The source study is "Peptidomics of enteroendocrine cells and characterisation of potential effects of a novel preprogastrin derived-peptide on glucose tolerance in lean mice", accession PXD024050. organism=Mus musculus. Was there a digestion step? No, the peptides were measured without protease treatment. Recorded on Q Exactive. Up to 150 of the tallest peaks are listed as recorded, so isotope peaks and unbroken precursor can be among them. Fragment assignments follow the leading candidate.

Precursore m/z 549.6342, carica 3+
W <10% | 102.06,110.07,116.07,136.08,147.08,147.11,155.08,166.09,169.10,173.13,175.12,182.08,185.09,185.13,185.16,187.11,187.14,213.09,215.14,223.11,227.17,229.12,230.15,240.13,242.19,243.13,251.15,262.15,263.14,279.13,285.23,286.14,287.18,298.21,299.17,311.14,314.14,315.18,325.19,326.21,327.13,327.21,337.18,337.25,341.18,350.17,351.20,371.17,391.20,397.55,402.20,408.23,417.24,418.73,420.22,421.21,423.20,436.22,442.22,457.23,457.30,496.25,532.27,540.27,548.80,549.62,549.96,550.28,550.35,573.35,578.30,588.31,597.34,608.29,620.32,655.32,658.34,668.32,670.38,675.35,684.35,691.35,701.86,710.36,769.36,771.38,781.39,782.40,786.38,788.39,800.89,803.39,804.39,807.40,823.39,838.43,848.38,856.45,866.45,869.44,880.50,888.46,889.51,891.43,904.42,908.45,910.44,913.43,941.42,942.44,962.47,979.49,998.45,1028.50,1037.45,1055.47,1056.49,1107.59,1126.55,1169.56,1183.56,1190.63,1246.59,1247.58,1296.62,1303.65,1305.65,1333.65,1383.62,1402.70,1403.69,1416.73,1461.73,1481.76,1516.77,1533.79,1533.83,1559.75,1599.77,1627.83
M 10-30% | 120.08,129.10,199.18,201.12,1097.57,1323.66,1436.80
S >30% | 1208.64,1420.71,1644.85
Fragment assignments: {"1420.71": "y_12", "1208.64": "y_10", "1323.66": "y_11", "199.18": "a_2", "1402.70": "y_12-H2O", "979.49": "y_8", "1403.69": "y_12-NH3", "136.08": "Y immonium", "175.12": "y_1", "215.14": "int IE-CO", "213.09": "int PD", "1107.59": "y_9", "1305.65": "y_11-H2O", "102.06": "E immonium", "243.13": "int IE", "227.17": "b_2", "1190.63": "y_10-H2O", "185.09": "int PD-CO", "230.15": "int TK", "1533.79": "y_13", "701.86": "y_12-H2O²⁺", "1516.77": "y_13-NH3", "908.45": "y_7", "314.14": "int PDT", "573.35": "y_4", "420.22": "int KAYG", "287.18": "y_4²⁺", "962.47": "y_8-NH3", "891.43": "y_7-NH3", "417.24": "y_3"}
Ranking:
- LLPDTKAYGDRIER | 99%
Modifications: none; Molecular formula: C72H119N21O23; Calculated mass: 1645.8788 Da; Bonds covered: 10 of 13; Source protein: Endoplasmin (Hsp90b1, P08113); Residues: 728-741; Organism: Mus musculus; Observed mass: 1645.881 Da; Order taken from the database: Y8-D10, I12-E13